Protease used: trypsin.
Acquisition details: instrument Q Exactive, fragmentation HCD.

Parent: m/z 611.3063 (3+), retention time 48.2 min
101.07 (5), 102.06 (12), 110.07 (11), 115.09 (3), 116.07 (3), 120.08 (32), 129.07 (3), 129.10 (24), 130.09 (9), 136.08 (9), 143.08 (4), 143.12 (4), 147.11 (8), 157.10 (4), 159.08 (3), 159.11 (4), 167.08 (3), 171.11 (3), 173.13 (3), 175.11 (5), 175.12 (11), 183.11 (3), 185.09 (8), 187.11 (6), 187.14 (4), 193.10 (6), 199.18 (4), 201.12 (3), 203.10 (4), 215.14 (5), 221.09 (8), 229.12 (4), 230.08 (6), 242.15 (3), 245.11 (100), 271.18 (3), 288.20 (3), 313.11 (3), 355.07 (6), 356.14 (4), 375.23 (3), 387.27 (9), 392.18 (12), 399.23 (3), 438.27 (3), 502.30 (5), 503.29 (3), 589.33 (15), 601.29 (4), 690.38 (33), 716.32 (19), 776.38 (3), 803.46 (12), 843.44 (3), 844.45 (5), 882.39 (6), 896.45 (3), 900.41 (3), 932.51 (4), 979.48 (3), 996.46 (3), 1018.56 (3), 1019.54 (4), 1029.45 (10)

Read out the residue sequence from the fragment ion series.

The precursor sits at m/z 611.3063 with charge 3+, so the neutral mass is 1830.897 Da.

Reading the y ions from the C-terminus, with water plus a proton (19.018) as the start:
y1 175.12: +156.10 = R
y2 288.20: +113.08 = L/I
y3 387.27: +99.07 = V
y4 502.30: +115.03 = D
y5 589.33: +87.03 = S
y6 690.38: +101.05 = T
y7 803.46: +113.08 = L/I
y8 932.51: +129.05 = E
y9 1019.54: +87.03 = S
Remainder from the last y ion to MH+: 812.36 = unidentified residues

We read the b series from the N-terminus, starting from a proton (1.007):
b ion 271.18: +270.17 = unidentified residues
b ion 399.23: +128.05 = a gap that may be Q, or A + G (this step gives no order)
b ion 601.29: +202.06 = a gap that may be A + M, or C + V, or D + S (this step gives no order)
b ion 716.32: +115.03 = D
b ion 900.41: +184.09 = a gap that may be P + S (this step gives no order)
b ion 1029.45: +129.04 = E

Between the cleavages of b 716.32 and y 1019.54, by the precursor mass: 97.05 = P

So far the sequence reads {270.17}{128.05}{202.06}DPSELTSDVLR, with masses in place of the unread parts. Any L could be I.

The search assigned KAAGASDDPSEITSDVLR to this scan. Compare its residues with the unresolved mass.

270.17: KAA, 270.169 by calculation
128.05: GA, 128.059 by calculation
202.06: SD, 202.059 by calculation
Its calculated mass is 1830.896 Da, and the precursor gives 1830.897.

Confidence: 0.99
Peak annotations:
ion	m/z
y1	175.12
y2	288.20
y3	387.27
y4	502.30
y5	589.33
y6	690.38
y7	803.46
y8	932.51
y9	1019.54
b3	271.18
b5	399.23
b7	601.29
b8	716.32
b10	900.41
b11	1029.45
b2-NH3	183.11
b10-H2O	882.39
Imm-E	102.06